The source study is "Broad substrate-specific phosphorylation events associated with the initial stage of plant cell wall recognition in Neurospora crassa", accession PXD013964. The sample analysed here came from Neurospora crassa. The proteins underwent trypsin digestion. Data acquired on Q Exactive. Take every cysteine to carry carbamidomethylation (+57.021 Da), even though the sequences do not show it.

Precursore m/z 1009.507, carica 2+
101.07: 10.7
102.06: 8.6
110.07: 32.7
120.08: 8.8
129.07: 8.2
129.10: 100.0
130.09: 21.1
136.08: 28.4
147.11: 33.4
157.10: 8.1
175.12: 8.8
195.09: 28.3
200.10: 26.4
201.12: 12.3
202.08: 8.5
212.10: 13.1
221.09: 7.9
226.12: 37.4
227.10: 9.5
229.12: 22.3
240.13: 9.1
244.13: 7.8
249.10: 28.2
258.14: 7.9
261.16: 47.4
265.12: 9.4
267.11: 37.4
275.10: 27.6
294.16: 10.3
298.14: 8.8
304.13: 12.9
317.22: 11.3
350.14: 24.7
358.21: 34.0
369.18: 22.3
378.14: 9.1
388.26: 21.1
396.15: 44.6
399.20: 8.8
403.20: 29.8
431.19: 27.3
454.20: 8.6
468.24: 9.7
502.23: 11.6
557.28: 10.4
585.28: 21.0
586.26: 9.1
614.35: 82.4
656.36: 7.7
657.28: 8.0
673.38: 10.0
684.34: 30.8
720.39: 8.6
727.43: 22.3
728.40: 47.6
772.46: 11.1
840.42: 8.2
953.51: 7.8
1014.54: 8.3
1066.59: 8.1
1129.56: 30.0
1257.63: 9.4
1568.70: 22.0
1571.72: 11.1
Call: EYGVAQLQDGTELPEAAVK, probability 99%
PTMs: none
Share of listed intensity explained: 41%
Cleavages seen: 9 of 18
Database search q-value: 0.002
Taxon: Neurospora crassa
Peak assignments: y1 = 147.11, y3 = 317.22, y4 = 388.26, y6 = 614.35, y7 = 727.43, y10 = 1014.54, y11 = 1129.56, y12 = 1257.63, b3 = 350.14, y1-18 = 129.10, y1-17 = 130.09, b2-18 = 275.10, b4-18 = 431.19, b5-18 = 502.23, a1 = 102.06, a2 = 265.12, int(PEA) = 298.14, int(PEAA) = 369.18, int(PEAAV) = 468.24, imm(Q) = 101.07, imm(Y) = 136.08